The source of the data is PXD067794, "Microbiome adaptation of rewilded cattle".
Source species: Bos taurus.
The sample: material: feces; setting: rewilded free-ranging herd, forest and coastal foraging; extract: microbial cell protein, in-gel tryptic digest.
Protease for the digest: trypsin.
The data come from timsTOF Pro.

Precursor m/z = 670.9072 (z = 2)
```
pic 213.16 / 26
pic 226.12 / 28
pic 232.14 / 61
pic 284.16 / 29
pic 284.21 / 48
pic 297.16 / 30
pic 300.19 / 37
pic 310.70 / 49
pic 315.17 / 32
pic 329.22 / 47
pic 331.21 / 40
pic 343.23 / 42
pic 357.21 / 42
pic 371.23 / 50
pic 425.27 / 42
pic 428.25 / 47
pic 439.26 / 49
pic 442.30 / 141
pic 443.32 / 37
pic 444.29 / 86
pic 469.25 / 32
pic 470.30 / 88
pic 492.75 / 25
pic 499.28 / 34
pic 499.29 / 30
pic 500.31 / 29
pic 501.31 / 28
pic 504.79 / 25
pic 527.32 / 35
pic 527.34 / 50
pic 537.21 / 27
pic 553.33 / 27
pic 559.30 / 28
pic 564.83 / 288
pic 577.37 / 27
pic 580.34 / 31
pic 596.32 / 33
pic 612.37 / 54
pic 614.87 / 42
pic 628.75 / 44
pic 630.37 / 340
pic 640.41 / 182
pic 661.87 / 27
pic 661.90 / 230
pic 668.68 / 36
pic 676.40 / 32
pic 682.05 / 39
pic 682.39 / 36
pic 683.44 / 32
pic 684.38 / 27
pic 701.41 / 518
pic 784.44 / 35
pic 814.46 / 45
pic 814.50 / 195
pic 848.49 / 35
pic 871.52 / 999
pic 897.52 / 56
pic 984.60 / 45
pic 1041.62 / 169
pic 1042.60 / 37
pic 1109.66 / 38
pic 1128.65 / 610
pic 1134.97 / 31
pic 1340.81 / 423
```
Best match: IVSGLGLAWIVGR
Assignment confidence: very high
Mods: none
Calculated mass: 1339.7976 Da
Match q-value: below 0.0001
Protein's organism: Bos taurus
Measured neutral mass: 1339.800 Da
Stretches of unproven order: I1-V2, G12-R13
Interpreted peaks:
mz,ion
213.16,b2
232.14,y2
300.19,b3
331.21,y3
357.21,b4
442.30,a5
444.29,y4
470.30,b5
527.32,b6
564.83,y11^2
630.37,y5
640.41,b7
661.90,p-H2O^2
684.38,y6-NH3
701.41,y6
814.50,y7
871.52,y8
897.52,b9
984.60,y9
1041.62,y10
1109.66,b11
1128.65,y11
1340.81,p